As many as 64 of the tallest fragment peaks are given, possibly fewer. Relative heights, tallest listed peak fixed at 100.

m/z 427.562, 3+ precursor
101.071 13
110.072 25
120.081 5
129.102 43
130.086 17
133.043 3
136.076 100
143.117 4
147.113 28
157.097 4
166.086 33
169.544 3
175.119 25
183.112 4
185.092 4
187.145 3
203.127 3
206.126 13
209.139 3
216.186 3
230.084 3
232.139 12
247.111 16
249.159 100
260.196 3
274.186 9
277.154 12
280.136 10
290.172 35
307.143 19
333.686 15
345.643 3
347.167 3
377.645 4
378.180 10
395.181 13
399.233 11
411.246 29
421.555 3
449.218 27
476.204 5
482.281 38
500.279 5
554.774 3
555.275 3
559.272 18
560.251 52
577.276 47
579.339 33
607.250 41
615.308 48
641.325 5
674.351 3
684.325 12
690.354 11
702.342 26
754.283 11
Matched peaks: 175.12 y1; 274.19 y2; 411.25 y3; 206.13 y3 2+; 482.28 y4; 579.34 y5; 290.17 y5 2+; 333.69 y6 2+; 399.23 b3; 500.28 b4; 615.31 b5; 702.34 b6; 684.33 b6-H2O; 421.56 precursor-H2O 3+; 110.07 immonium H
First choice: RIETDSPAHVR
Confidence: 99%
PTMs: none | Chemical formula: C53H89N19O18 | Calculated mass: 1279.6633 Da | Explained intensity: 32% | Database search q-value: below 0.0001 | Protein: Uncharacterized protein (A0A7M7HDN0) | Species: Nasonia vitripennis | Observed mass: 1279.664 Da | Order not shown by the fragments: R1-E3

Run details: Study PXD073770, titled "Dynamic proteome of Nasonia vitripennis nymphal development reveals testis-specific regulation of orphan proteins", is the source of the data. Taxonomy: Nasonia vitripennis. The digest was prepared with trypsin. Note that the instrument was Q Exactive HF.